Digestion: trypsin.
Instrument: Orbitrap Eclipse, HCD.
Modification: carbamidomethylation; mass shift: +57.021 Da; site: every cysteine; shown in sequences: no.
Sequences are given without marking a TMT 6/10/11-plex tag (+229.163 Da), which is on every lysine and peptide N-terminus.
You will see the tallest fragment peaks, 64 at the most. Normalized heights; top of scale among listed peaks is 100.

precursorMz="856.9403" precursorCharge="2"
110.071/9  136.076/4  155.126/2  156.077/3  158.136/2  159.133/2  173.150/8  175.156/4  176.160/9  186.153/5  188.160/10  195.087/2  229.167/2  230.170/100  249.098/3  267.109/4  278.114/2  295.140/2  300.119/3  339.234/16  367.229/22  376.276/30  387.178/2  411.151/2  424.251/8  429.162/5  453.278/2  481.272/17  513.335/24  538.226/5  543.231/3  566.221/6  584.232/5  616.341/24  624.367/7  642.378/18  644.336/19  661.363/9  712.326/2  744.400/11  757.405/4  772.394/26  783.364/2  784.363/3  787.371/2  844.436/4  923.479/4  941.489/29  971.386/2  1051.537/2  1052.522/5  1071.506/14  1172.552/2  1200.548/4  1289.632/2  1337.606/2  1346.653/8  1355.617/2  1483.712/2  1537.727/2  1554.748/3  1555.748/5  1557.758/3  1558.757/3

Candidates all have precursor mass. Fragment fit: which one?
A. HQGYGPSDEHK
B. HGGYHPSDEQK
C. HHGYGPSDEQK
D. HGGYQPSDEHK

D

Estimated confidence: confident
Matched peaks: 376.276 y1, 513.335 y2, 642.378 y3, 757.405 y4, 844.436 y5, 941.489 y6, 1289.632 y9, 1346.653 y10, 367.229 b1, 424.251 b2, 481.272 b3, 644.336 b4, 772.394 b5, 1071.506 b8, 1200.548 b9, 1337.606 b10, 624.367 y3-H2O, 923.479 y6-H2O, 1051.537 y7-H2O, 1052.522 y7-NH3, 339.234 a1, 453.278 a3, 616.341 a4, 744.400 a5, 1172.552 a9, 249.098 EH-H2O internal, 267.109 EH internal, 278.114 GGY internal, 300.119 PSD internal, 429.162 PSDE internal, 566.221 PSDEH internal, 110.071 H immonium, 136.076 Y immonium, 230.170 intact tag